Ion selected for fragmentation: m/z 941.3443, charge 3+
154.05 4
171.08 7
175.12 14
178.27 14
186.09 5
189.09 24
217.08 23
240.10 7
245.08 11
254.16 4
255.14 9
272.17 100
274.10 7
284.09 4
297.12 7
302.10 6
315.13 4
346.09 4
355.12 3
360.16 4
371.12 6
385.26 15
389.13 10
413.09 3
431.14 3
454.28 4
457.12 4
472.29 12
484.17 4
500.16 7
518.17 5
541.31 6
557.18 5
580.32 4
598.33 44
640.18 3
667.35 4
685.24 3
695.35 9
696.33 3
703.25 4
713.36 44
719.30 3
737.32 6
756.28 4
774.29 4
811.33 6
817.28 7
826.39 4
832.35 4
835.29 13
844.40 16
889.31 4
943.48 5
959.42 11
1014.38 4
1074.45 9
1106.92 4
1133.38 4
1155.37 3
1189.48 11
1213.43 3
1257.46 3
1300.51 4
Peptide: SEGDEGQADEDEQQDDDM[Oxidation]N[Deamidated]GS[Phospho]SLPR as its M+1 isotope, probability 85%; or SEGDEGQADEDEQQDDDM[Oxidation]NGS[Phospho]SLPR as its M+2 isotope, probability 5%
Chemical formula: C103H158N31O58PS | Calculated mass: 2819.9825 Da | Share of listed intensity explained: 70% | Protein match: DNA replication licensing factor MCM6 (MCM6, P53091) | Location: 206-230 | Organism: Saccharomyces cerevisiae | Precursor neutral mass: 2821.011 Da (M+1 peak)
Fragment annotation (best match):
ion	m/z
y2	272.17
y7-H3PO4	713.36
y6-H3PO4	598.33
a2	189.09
b2	217.08
y3	385.26
y1	175.12
y4	472.29
DE internal	245.08
b4	389.13
y2-NH3	255.14
b3	274.10
b5-H2O	500.16
EGQ-H2O internal	297.12
y5-H3PO4	541.31
b4-H2O	371.12
y7	811.33
EGD internal	302.10
b5	518.17
b6-H2O	557.18
GQ internal	186.09
EGD-H2O internal	284.09
b8-H2O	756.28
b11	1133.38
b7	703.25
y4-H2O	454.28
b8	774.29
DDD internal	346.09
b9	889.31
y2-H2O	254.16
EGQ internal	315.13
b7-H2O	685.24
EGDE internal	431.14

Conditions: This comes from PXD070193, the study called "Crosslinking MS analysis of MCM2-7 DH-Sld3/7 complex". This sample is of Saccharomyces cerevisiae origin. Digestion was done with trypsin. Data acquired on Orbitrap Fusion Lumos.